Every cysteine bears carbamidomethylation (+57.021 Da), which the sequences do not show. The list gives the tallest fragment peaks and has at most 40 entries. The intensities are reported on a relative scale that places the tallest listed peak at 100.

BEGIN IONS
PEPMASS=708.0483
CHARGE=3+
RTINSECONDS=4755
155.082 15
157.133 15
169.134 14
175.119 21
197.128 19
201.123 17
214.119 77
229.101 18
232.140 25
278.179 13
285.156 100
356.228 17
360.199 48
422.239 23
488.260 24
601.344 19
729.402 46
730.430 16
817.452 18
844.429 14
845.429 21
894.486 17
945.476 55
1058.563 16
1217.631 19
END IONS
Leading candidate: VNAVTPGPVASAITDQLQGAGR
Confidence: confident, 99%
Modifications: none
Formula: C90H152N28O31
Calculated monoisotopic mass: 2121.1178 Da
Precursor error: +2.5 ppm
Cleavages seen: 11 of 21
Residues the ladder does not order: V1-N2, V4-A12, G19-A20
Ion assignments:
- 155.082: int PG
- 169.134: int PV-28
- 175.119: y1
- 197.128: int PV
- 201.123: int VT
- 214.119: b2
- 232.140: y2
- 285.156: b3
- 360.199: y4
- 422.239: int PGPVA
- 488.260: y5
- 601.344: y6
- 729.402: y7
- 817.452: b9-18
- 844.429: y8
- 945.476: y9
- 1058.563: y10

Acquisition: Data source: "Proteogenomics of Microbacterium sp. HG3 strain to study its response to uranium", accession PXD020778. Biological source: Microbacterium sp. Recorded for this sample: strain: HG3. The peptides come from proteins digested with trypsin. Tandem mass spectra were obtained on Q Exactive HF.